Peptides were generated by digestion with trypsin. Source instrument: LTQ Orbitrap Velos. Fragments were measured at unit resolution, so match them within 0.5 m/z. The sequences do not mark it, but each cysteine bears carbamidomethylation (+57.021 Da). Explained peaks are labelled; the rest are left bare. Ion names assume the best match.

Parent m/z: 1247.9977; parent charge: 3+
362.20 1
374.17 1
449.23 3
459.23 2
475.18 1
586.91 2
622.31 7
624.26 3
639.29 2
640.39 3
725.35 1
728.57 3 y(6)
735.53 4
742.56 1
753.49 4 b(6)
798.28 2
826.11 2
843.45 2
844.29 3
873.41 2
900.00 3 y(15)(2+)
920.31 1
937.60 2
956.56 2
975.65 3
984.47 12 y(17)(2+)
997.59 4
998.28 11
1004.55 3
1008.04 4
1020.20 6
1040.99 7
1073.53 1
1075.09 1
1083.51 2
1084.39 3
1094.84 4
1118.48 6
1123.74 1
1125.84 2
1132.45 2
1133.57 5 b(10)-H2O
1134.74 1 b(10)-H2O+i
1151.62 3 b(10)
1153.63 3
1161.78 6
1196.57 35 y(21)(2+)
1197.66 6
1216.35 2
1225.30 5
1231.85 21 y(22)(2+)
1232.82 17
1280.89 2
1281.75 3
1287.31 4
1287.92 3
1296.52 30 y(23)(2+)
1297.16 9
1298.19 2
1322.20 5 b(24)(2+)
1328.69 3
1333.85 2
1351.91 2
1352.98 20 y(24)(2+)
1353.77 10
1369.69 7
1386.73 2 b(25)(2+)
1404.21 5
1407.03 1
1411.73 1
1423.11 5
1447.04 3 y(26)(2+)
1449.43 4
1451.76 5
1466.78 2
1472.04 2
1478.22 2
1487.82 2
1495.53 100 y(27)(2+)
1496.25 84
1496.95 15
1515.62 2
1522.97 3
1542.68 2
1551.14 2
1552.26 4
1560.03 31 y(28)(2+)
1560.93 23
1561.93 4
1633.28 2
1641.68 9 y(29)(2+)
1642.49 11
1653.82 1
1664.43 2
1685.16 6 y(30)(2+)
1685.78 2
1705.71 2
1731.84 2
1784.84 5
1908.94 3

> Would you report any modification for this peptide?
No reportable modification.

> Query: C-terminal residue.
Arginine, symbol R.

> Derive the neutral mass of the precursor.
Mass (neutral) 3740.971 Da, computed as (m/z − 1.00728) × 3.

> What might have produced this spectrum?
LFISYEPSTLEAPQQAPALTDLTREELLAQIQR (0.99)

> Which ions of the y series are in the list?
y6, y15, y17, y21, y22, y23, y24, y26, y27, y28, y29 and y30.

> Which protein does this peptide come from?
Retinol-binding protein 3 (Rbp3, G3V8Q4), residues 87 to 119; the same sequence is also encoded elsewhere (other genes: 1).